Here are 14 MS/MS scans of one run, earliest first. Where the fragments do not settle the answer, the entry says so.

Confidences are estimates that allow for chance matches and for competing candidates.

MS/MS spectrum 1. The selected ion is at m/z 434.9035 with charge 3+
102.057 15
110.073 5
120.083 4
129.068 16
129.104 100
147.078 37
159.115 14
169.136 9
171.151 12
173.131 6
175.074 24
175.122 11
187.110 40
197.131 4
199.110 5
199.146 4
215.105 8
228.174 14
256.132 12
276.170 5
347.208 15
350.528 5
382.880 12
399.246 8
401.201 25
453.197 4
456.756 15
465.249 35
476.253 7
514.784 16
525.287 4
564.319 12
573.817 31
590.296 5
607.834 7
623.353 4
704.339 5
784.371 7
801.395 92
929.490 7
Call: no reliable match

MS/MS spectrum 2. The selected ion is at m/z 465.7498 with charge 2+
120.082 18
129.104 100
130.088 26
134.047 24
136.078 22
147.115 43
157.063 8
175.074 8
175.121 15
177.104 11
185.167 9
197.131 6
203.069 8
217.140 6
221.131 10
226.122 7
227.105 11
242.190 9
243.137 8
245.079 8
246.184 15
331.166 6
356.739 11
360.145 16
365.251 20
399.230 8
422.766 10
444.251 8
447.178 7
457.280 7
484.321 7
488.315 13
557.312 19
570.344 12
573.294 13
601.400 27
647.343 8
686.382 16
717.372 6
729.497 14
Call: IKIESPED [0.70]
Marked peaks:
  134.047 y_1
  242.190 b_2
  245.079 y_2-H2O
  360.145 y_3
  399.230 b_7 2+
  447.178 y_4
  484.321 b_4

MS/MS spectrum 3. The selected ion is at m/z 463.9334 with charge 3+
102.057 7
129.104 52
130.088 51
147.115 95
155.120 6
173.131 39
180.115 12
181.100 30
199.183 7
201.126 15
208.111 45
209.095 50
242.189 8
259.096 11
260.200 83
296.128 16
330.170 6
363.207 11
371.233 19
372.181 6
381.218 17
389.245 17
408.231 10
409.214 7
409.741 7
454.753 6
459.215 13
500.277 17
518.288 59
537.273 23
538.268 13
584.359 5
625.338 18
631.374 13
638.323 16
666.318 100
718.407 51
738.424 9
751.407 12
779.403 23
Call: LLAASDPHGPAALR as its M+1 isotope [0.45]; else VKGQSLKSANTEK [0.15]
More than one sequence is compatible with the scan.
Marked peaks for the leading candidate:
  199.183 a_2
  409.741 y_8 2+
  537.273 y_11-H2O 2+
  584.359 y_6

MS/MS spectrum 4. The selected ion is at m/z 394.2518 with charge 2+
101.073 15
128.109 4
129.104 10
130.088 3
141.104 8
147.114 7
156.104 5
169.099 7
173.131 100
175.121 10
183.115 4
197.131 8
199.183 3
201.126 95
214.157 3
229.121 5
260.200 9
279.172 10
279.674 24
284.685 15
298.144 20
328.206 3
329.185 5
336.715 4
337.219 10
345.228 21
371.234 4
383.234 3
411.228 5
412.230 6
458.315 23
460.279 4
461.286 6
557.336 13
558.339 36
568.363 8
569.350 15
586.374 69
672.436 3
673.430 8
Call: TVQIGLR as its M+1 isotope [0.95]
Marked peaks:
  101.073 Imm-Q
  173.131 a_2
  175.121 y_1
  183.115 b_2-H2O
  201.126 b_2
  328.206 y_3-NH3
  329.185 b_3
  345.228 y_3
  458.315 y_4
  569.350 y_5-NH3
  586.374 y_5

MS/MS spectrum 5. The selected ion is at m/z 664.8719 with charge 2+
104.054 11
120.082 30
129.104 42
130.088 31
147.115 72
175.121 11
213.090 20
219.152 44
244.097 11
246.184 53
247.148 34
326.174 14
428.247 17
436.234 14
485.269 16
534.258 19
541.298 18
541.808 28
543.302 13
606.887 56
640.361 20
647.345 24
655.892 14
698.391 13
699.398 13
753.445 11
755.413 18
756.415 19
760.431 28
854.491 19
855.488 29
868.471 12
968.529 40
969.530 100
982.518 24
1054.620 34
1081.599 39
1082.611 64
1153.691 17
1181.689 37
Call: FVVNDISHLQR as its M+1 isotope [0.95]
Marked peaks:
  120.082 Imm-F
  175.121 y_1
  219.152 a_2
  247.148 b_2
  541.298 y_9 2+
  640.361 y_5
  753.445 y_6
  868.471 y_7
  982.518 y_8

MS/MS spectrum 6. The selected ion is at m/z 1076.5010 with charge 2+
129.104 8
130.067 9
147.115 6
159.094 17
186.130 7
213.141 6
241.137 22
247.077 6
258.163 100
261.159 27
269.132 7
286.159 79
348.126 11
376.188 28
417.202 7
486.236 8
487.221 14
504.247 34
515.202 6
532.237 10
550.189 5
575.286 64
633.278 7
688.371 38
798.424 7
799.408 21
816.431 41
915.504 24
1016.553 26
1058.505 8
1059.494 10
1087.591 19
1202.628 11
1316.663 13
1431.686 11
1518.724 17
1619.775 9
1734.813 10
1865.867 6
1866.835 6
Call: WVMDTSDNDATVQLAQDNK as its M+1 isotope [0.99]
Marked peaks:
  129.104 y_1-H2O
  147.115 y_1
  159.094 Imm-W
  247.077 int(MD)
  258.163 a_2
  261.159 y_2
  286.159 b_2
  348.126 int(MDT)
  376.188 y_3
  417.202 b_3
  486.236 y_4-H2O
  487.221 y_4-NH3
  504.247 y_4
  575.286 y_5
  633.278 b_5
  688.371 y_6
  798.424 y_7-H2O
  799.408 y_7-NH3
  816.431 y_7
  915.504 y_8
  1016.553 y_9
  1087.591 y_10
  1202.628 y_11
  1316.663 y_12
  1431.686 y_13
  1518.724 y_14
  1619.775 y_15
  1734.813 y_16

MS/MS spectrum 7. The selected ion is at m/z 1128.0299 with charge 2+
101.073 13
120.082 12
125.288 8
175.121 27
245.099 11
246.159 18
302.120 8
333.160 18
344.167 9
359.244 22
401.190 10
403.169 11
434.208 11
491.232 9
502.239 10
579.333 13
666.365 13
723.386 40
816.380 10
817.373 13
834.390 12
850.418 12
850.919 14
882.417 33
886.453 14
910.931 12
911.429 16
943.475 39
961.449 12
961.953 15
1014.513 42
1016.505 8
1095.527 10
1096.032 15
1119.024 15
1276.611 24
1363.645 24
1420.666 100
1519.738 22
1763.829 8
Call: FGQTGPM(ox)VGSFDAGYGSGYLAR as its M+1 isotope [0.95]
Marked peaks:
  101.073 Imm-Q
  120.082 Imm-F
  175.121 y_1
  245.099 int(PM(ox))
  246.159 y_2
  302.120 int(GPM(ox))
  333.160 b_3
  344.167 int(PM(ox)V)
  359.244 y_3
  401.190 int(GPM(ox)V)
  403.169 int(TGPM(ox))
  434.208 b_4
  491.232 b_5
  579.333 y_5
  666.365 y_6
  723.386 y_7
  816.380 b_8-H2O
  817.373 b_8-NH3
  834.390 b_8
  850.418 y_17-CH4SO 2+
  850.919 y_17-CH4SO 2+ 13C
  882.417 y_17 2+
  886.453 y_8
  910.931 y_18 2+
  911.429 y_18 2+ 13C
  943.475 y_9
  961.449 y_19 2+
  961.953 y_19 2+ 13C
  1014.513 y_10
  1095.527 parent-CH4SO 2+
  1096.032 parent-CH4SO 2+ 13C
  1119.024 parent-NH3 2+
  1276.611 y_12
  1363.645 y_13
  1420.666 y_14
  1519.738 y_15
  1763.829 y_17

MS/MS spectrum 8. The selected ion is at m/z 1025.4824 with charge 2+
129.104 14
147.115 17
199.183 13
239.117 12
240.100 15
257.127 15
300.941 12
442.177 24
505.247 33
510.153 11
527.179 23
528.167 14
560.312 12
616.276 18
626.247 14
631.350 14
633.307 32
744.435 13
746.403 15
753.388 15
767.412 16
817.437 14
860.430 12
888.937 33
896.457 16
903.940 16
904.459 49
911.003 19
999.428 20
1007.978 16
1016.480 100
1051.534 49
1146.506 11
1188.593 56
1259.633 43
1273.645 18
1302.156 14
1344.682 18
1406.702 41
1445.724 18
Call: ENGEDVFAHFSAIQGD(-h2o)GFK [0.85]
Marked peaks:
  129.104 y_1-H2O
  147.115 y_1
  505.247 y_5
  527.179 b_5-H2O
  528.167 b_5-NH3
  616.276 y_6-NH3
  626.247 b_6-H2O
  633.307 y_6
  753.388 y_14 2+
  817.437 y_8
  903.940 y_17 2+
  904.459 y_9
  999.428 b_9
  1016.480 parent-H2O 2+
  1051.534 y_10
  1146.506 b_10
  1188.593 y_11
  1259.633 y_12
  1406.702 y_13

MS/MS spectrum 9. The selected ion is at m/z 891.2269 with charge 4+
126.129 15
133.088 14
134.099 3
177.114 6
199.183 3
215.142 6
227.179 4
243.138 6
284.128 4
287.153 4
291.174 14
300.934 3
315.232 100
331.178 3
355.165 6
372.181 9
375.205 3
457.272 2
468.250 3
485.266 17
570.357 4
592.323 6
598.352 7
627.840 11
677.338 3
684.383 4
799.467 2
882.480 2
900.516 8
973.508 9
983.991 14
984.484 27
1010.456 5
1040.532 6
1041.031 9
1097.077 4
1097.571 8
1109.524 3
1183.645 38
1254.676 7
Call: LTIDKDITPGEAIIIPDNTWHNVINVGDQVMK as its M+2 isotope [0.40]; else LTIDKDITPGEAIIIPDN(deam)TWHNVINVGDQVMK as its M+1 isotope [0.15]; else LTIDKDITPGEAIIIPDNTWHN(deam)VINVGDQVMK as its M+1 isotope [0.15]; else LTIDKDITPGEAIIIPDNTWHNVIN(deam)VGDQVMK as its M+1 isotope [0.15]
The 1 Da shift has two readings: isotope or deamidation.
Marked peaks for the leading candidate:
  215.142 b_2
  592.323 b_11 2+
  627.840 b_12 2+
  677.338 y_6
  684.383 b_13 2+
  799.467 b_7
  900.516 b_8
  983.991 y_17 2+
  984.484 y_17 2+ 13C
  1040.532 y_18 2+
  1041.031 y_18 2+ 13C
  1097.077 y_19 2+
  1097.571 y_19 2+ 13C
  1183.645 b_11
  1254.676 b_12

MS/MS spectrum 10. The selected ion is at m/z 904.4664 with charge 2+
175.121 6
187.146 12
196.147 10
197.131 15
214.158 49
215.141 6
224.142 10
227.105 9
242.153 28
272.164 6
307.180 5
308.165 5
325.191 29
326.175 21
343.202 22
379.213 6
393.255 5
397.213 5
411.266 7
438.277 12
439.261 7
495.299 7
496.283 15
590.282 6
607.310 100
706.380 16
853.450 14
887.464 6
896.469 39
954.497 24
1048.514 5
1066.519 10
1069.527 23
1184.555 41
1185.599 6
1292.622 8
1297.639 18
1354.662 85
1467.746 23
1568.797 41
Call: QITIGLD(-h2o)DTFVPM(ox)GFR [0.25]; else QITIGLDD(-h2o)TFVPM(ox)GFR [0.05]; else QITIGLDDT(-h2o)FVPM(ox)GFR [0.05]
Same sequence; the site is what is uncertain.
Marked peaks for the leading candidate:
  175.121 y_1
  214.158 a_2
  224.142 b_2-H2O
  242.153 b_2
  272.164 int(TIG)
  325.191 b_3-H2O
  326.175 b_3-NH3
  343.202 b_3
  379.213 y_3
  438.277 b_4-H2O
  439.261 b_4-NH3
  495.299 b_5-H2O
  496.283 b_5-NH3
  706.380 b_7-NH3
  1069.527 b_10-NH3

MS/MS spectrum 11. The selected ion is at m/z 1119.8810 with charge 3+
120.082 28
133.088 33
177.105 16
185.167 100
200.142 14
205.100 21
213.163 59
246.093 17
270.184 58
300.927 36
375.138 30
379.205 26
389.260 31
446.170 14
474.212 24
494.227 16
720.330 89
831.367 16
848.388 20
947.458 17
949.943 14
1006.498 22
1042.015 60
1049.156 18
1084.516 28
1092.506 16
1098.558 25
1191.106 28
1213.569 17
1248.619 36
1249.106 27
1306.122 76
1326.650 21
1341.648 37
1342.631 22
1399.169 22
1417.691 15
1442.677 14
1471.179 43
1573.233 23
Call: VIGFGSDAN(deam)DNAIALESENILEHVQPEDMTK [0.80]; else VIGFGSDANDN(deam)AIALESENILEHVQPEDMTK [0.15]
Same sequence; the site is what is uncertain.
Marked peaks for the leading candidate:
  120.082 Imm-F
  177.105 int(GF-CO)
  185.167 a_2
  205.100 int(GF)
  213.163 b_2
  270.184 b_3
  379.205 y_3
  494.227 y_4
  720.330 y_6
  831.367 y_7-NH3
  848.388 y_7
  947.458 y_8
  949.943 y_16 2+
  1006.498 y_17 2+
  1042.015 y_18 2+
  1049.156 y_29 3+
  1084.516 y_9
  1098.558 y_19 2+
  1191.106 y_21 2+
  1213.569 y_10
  1248.619 y_22 2+
  1306.122 y_23 2+
  1326.650 y_11
  1341.648 y_24 2+
  1399.169 y_25 2+
  1442.677 y_26 2+
  1471.179 y_27 2+
  1573.233 y_29 2+

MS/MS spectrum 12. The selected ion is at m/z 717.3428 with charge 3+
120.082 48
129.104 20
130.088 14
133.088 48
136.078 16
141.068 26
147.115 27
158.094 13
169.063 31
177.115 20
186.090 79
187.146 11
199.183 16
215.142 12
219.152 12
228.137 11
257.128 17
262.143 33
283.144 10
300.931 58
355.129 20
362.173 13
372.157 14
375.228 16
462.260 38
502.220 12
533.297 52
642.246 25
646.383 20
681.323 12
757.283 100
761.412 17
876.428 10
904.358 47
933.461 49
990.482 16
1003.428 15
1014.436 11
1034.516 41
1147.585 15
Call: ANADVFDFVLTGDDIASLDK, carrying an aluminium ion in place of three protons (+23.958 Da) at an undetermined site [0.90]
Marked peaks:
  120.082 Imm-F
  129.104 y_1-H2O
  130.088 y_1-NH3
  147.115 y_1
  158.094 a_2
  169.063 b_2-NH3
  186.090 b_2
  187.146 int(LT-CO)
  215.142 int(LT)
  257.128 b_3
  262.143 y_2
  362.173 int(VFD)
  375.228 y_3
  462.260 y_4
  533.297 y_5
  642.246 b_6
  646.383 y_6
  757.283 b_7
  761.412 y_7
  876.428 y_8
  904.358 b_8
  933.461 y_9
  1003.428 b_9
  1034.516 y_10
  1147.585 y_11

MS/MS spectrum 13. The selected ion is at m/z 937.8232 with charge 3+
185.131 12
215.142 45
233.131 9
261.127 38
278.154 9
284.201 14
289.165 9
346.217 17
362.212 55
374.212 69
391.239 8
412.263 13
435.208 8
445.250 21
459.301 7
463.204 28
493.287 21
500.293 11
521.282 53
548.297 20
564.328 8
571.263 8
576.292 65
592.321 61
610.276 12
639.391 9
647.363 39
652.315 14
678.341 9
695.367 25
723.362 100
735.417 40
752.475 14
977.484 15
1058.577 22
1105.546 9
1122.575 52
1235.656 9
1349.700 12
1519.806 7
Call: QTMNLVFGGLTTLDTLQSQDGMAQLK as its M+1 isotope [0.60]
Marked peaks:
  459.301 y_4
  571.263 b_5-NH3
  647.363 y_6
  977.484 y_9
  1105.546 y_10

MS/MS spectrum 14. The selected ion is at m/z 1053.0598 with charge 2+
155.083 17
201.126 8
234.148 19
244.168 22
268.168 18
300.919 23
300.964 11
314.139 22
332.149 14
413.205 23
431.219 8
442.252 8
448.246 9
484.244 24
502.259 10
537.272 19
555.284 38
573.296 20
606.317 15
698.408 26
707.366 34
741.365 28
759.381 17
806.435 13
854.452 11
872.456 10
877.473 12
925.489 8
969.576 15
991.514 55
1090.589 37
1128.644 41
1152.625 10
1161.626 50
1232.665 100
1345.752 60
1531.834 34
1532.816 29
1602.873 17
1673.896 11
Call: ETTVAAWIAAVNAVTSADVSK as its M+1 isotope [0.99]
Marked peaks:
  201.126 int(TV)
  234.148 y_2
  314.139 b_3-H2O
  332.149 b_3
  413.205 b_4-H2O
  431.219 b_4
  442.252 int(AAWI)
  448.246 y_4
  484.244 b_5-H2O
  502.259 b_5
  555.284 b_6-H2O
  573.296 b_6
  606.317 y_6
  707.366 y_7
  741.365 b_7-H2O
  759.381 b_7
  806.435 y_8
  854.452 b_8-H2O
  872.456 b_8
  877.473 y_9
  925.489 b_9-H2O
  991.514 y_10
  1090.589 y_11
  1161.626 y_12
  1232.665 y_13
  1345.752 y_14
  1531.834 y_15
  1602.873 y_16
  1673.896 y_17

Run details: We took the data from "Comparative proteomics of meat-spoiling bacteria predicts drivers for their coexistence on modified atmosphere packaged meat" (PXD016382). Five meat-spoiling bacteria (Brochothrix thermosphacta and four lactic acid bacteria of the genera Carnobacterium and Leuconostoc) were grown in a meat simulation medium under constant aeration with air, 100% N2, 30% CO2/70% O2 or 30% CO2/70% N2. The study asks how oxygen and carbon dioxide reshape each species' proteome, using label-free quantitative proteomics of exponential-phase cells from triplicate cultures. Enzyme used for proteolysis: trypsin. Instrument: Q Exactive HF-X (fragmentation by HCD).